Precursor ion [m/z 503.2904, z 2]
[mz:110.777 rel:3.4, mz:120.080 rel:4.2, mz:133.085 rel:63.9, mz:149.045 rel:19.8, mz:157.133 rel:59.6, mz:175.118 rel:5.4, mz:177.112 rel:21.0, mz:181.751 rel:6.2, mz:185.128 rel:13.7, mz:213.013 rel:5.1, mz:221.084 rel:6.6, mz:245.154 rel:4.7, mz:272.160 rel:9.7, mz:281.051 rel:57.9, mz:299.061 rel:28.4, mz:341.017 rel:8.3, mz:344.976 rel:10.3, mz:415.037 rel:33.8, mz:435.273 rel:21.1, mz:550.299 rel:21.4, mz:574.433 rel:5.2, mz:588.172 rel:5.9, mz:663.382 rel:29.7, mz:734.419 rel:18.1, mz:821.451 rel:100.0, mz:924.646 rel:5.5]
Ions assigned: {"y7": 821.451, "a2": 157.133, "y5": 663.382, "y4": 550.299, "y3": 435.273, "y6": 734.419, "b2": 185.128, "b3": 272.160, "y1": 175.118, "F immonium": 120.080}
Top candidate: ALSALDIFR (very high)
Chemical formula: C46H76N12O13 | Precursor error: +0.8 ppm | Matched intensity: 50% | Cleavages seen: 6 of 8 | Precursor neutral mass: 1004.566 Da

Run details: The sample analysed here came from Arabidopsis thaliana. Conditions of this sample: material: leaf; extract: anti-GFP immunoprecipitate, on-bead tryptic digest. The digesting enzyme was trypsin. Data were collected on LTQ Orbitrap.